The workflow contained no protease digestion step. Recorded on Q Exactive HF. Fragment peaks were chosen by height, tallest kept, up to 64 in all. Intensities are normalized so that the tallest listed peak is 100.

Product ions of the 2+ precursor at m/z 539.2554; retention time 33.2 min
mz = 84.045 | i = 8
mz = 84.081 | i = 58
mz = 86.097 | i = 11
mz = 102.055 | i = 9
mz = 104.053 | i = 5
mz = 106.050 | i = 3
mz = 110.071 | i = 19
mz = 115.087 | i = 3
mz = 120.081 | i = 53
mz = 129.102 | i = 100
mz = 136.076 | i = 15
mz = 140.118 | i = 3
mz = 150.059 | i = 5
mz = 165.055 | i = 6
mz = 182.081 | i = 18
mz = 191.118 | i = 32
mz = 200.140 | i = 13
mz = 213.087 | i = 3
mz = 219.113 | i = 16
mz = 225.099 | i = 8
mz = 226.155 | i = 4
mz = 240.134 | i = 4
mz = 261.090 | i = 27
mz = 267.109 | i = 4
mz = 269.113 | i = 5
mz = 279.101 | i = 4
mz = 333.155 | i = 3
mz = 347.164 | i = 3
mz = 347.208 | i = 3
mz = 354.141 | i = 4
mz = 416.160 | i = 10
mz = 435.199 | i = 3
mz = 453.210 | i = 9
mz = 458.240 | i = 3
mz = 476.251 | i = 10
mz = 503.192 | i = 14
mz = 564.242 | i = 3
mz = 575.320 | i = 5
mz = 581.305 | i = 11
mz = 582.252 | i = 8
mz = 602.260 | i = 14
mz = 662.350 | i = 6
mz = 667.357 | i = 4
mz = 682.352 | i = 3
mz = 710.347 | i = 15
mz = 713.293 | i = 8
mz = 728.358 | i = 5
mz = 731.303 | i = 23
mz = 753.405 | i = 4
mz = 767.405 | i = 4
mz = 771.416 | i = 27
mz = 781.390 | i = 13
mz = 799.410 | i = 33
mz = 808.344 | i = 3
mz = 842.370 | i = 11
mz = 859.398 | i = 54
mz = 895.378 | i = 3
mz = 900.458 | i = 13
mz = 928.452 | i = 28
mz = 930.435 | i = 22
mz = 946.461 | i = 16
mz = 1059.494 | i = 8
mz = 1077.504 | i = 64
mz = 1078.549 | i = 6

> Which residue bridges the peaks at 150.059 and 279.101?
The interval measures 129.042 and matches glutamate (E), residue mass 129.043.

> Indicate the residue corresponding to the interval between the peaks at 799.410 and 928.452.
The gap is 129.042, which matches glutamate (E), residue mass 129.043.

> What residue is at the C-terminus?
Methionine [M].

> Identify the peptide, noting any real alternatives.
FAKEVSHEM
Posterior probability: 99%
Close rivals: none in contention

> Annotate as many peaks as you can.
1077.504: precursor, 84.081: imm(K-NH3), 859.398: y_7, 120.081: imm(F), 799.410: b_7, 191.118: a_2, 928.452: b_8, 771.416: a_7, 261.090: y_2-H2O, 731.303: y_6, 930.435: y_8, 110.071: imm(H), 219.113: b_2, 602.260: y_5, 503.192: y_4, 200.140: internal AK, 900.458: a_8, 842.370: y_7-NH3, 416.160: y_3, 476.251: b_4, 453.210: internal EVSH, 102.055: imm(E), 713.293: y_6-H2O, 225.099: internal SH, 84.045: imm(E-H2O), 662.350: b_6, 150.059: y_1, 104.053: imm(M), 575.320: b_5, 267.109: internal HE, 354.141: internal SHE, 279.101: y_2, 347.208: b_3, 458.240: b_4-H2O

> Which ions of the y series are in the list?
y1, y2, y3, y4, y5, y6, y7 and y8.

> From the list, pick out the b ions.
b2, b3, b4, b5, b6, b7 and b8.